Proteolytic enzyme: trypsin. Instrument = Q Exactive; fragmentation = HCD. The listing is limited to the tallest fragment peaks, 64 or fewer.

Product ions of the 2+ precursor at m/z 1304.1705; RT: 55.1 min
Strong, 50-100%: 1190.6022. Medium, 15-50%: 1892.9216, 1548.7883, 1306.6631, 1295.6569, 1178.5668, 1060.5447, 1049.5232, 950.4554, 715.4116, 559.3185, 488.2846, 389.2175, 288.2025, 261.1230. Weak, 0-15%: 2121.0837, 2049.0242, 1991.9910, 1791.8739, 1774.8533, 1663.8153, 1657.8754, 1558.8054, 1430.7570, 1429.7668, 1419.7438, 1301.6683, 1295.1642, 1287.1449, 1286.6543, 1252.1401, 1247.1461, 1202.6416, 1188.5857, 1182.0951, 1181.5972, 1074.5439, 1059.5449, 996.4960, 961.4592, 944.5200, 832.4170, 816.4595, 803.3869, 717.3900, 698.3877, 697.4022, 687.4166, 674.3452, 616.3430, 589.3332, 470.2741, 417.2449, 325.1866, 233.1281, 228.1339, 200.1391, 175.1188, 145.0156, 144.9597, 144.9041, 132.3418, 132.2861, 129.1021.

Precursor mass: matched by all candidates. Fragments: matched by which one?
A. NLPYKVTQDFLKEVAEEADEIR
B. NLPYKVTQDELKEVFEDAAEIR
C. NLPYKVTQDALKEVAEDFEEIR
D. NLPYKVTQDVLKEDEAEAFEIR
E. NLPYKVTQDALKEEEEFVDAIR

Answer: B

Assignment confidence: 99%
What each peak is: y1 (175.1188); a2 (200.1391); b2 (228.1339); int(PY-CO) (233.1281); int(PY) (261.1230); y2 (288.2025); b3 (325.1866); int(PYK) (389.2175); y3 (417.2449); y4-H2O (470.2741); y4 (488.2846); y5 (559.3185); int(PYKVT) (589.3332); b5 (616.3430); y6 (674.3452); a6 (687.4166); b6-H2O (697.4022); b6-NH3 (698.3877); b6 (715.4116); int(PYKVTQ) (717.3900); y7 (803.3869); b7 (816.4595); y14++ (832.4170); b8 (944.5200); y8 (950.4554); y17++ (996.4960); y9 (1049.5232); b9 (1059.5449); y10 (1178.5668); y20-H2O++ (1181.5972); y20-NH3++ (1182.0951); b10 (1188.5857); y20++ (1190.6022); y21++ (1247.1461); parent-H2O++ (1295.1642); parent-NH3++ (1295.6569); b11 (1301.6683); y11 (1306.6631); y12 (1419.7438); b12 (1429.7668); y13 (1548.7883); b13 (1558.8054); b14 (1657.8754); y14 (1663.8153); y15-NH3 (1774.8533); y15 (1791.8739); y16 (1892.9216); y17 (1991.9910); b17 (2049.0242)